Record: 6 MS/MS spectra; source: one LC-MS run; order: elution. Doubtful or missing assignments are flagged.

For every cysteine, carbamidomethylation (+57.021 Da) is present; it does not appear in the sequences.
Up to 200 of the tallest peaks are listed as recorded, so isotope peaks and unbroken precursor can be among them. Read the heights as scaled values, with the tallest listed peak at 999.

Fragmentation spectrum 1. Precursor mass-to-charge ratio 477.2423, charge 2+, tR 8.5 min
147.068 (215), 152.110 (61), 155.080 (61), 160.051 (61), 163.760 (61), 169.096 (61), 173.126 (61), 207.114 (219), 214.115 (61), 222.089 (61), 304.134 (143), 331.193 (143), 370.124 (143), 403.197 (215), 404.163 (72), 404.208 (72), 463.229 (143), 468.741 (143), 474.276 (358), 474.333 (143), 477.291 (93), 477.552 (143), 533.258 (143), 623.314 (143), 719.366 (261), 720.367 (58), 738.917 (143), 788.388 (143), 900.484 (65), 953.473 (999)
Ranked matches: not identified
Precursor neutral mass: 952.470 Da

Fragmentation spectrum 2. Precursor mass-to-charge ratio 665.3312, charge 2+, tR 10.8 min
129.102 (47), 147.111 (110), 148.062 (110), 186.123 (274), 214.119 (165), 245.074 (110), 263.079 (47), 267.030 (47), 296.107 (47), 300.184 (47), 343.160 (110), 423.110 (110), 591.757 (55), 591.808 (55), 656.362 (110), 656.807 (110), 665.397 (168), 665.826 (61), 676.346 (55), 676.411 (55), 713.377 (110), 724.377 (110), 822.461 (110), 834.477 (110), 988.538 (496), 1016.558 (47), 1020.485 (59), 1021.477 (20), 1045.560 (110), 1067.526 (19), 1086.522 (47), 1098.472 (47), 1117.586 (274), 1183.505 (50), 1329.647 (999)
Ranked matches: none found
Precursor neutral mass: 1328.648 Da

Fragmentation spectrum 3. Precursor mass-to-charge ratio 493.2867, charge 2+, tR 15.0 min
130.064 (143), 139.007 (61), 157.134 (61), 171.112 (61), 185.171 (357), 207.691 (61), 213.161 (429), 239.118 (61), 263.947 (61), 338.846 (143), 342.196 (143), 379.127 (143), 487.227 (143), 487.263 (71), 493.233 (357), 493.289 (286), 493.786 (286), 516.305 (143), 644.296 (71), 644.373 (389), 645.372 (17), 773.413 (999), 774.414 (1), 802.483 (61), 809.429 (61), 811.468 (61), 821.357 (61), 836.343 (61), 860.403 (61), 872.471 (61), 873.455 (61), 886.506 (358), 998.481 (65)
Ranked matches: {"IVELLQDR": 0.60}
Precursor neutral mass: 984.559 Da
Fragment ions: b2 (213.161) | b3 (342.196) | p(2+) (493.289) | y5 (644.373) | y5 M+1 (645.372) | y6 (773.413) | y6 M+1 (774.414) | b7 (811.468) | y7 (872.471)

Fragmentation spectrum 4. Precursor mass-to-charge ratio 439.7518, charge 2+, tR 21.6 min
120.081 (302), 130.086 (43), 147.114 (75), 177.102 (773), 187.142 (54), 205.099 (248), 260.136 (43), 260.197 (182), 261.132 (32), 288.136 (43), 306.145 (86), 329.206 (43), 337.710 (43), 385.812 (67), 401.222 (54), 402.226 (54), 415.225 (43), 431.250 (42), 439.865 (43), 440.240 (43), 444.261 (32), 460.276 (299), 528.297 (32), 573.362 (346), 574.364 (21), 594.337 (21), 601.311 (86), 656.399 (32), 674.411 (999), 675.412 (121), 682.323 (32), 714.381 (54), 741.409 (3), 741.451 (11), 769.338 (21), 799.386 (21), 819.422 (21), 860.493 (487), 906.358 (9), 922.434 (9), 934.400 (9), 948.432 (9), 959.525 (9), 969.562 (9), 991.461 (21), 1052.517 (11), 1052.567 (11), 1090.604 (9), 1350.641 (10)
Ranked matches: {"GFTLAELK": 0.85}
Precursor mass error: -2.1 ppm
Explained intensity: 73%
Cleavages seen: 5 of 7
Precursor neutral mass: 877.489 Da
Fragment ions: F immonium (120.081) | y1-NH3 (130.086) | y1 (147.114) | a2 (177.102) | b2 (205.099) | y2 (260.197) | b3-H2O (288.136) | b3 (306.145) | y6(2+) (337.710) | b4-H2O (401.222) | y4 (460.276) | y5 (573.362) | y5 M+1 (574.364) | y6-H2O (656.399) | y6 (674.411) | y6 M+1 (675.412) | b7-H2O (714.381)

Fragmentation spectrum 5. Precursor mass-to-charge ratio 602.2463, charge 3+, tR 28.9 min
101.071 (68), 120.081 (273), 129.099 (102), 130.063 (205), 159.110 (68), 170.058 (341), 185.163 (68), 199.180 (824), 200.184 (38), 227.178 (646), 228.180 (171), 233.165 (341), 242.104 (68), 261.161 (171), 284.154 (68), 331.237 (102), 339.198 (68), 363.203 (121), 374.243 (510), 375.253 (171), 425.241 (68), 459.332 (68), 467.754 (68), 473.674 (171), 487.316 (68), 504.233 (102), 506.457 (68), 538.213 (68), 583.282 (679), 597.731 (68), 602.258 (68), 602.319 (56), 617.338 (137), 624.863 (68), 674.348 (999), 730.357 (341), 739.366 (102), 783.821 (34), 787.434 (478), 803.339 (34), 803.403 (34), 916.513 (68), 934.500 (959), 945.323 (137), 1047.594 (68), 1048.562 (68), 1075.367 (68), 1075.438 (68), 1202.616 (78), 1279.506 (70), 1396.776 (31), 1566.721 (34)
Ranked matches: no reliable match
Precursor neutral mass: 1803.717 Da

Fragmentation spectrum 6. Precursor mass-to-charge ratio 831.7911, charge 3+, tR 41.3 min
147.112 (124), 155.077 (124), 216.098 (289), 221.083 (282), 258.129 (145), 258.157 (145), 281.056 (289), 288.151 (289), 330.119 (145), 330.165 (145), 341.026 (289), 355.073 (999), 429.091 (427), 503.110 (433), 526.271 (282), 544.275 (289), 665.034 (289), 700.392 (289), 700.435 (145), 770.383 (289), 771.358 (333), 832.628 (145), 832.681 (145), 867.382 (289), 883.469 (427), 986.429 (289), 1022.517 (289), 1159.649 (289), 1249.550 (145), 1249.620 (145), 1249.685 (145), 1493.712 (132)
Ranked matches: {"SQFPDKIGLLVAELVLPEGPADGK": 0.60}
Precursor neutral mass: 2492.351 Da
Fragment ions: y1 (147.112) | b2 (216.098) | y6-H2O (526.271) | y6 (544.275) | y8 (770.383) | y9 (883.469)

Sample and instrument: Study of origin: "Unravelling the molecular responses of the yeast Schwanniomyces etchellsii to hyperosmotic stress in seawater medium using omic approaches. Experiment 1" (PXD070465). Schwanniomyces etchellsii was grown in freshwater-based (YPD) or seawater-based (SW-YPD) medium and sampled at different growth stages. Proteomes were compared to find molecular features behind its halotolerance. Experimental condition: organism: Schwanniomyces etchellsii; strain: CECT 11406; material: yeast cells. For digestion, trypsin was used. Spectrometer: TripleTOF 6600+.